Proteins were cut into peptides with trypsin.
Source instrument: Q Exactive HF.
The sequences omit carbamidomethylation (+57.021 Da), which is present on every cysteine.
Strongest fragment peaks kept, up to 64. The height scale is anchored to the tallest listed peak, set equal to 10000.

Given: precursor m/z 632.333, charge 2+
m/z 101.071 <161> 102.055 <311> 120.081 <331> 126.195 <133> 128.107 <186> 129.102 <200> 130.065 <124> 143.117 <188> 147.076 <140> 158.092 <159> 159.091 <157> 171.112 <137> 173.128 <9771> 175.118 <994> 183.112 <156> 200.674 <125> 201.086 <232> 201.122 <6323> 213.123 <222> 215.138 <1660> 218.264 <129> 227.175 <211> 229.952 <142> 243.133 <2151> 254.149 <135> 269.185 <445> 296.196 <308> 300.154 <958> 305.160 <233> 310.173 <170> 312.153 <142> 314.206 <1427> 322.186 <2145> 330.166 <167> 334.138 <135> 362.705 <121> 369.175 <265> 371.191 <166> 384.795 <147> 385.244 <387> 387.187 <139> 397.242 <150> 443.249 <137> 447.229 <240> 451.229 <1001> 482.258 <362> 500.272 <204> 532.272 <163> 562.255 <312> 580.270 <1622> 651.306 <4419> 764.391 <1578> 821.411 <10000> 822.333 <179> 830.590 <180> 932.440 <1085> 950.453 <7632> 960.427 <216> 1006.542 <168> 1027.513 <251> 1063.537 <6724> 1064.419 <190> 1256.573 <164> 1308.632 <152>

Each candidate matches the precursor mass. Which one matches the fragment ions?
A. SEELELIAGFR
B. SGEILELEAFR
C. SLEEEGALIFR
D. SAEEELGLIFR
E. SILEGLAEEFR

SILEGLAEEFR, option E.

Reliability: firm
Assigned peaks: Imm-E (102.06) | Imm-F (120.08) | int. GL-CO (143.12) | y1-NH3 (158.09) | int. GL (171.11) | a2 (173.13) | y1 (175.12) | b2-H2O (183.11) | int. AE (201.09) | b2 (201.12) | int. LE-CO (215.14) | int. IL (227.18) | int. LE (243.13) | b3-H2O (296.20) | int. LEG (300.15) | y2-NH3 (305.16) | b3 (314.21) | y2 (322.19) | int. EGLA (371.19) | b4 (443.25) | y3 (451.23) | b5-H2O (482.26) | b5 (500.27) | y9²⁺ (532.27) | y4-H2O (562.26) | y4 (580.27) | y5 (651.31) | y6 (764.39) | y7 (821.41) | y8-H2O (932.44) | y8 (950.45) | y9 (1063.54)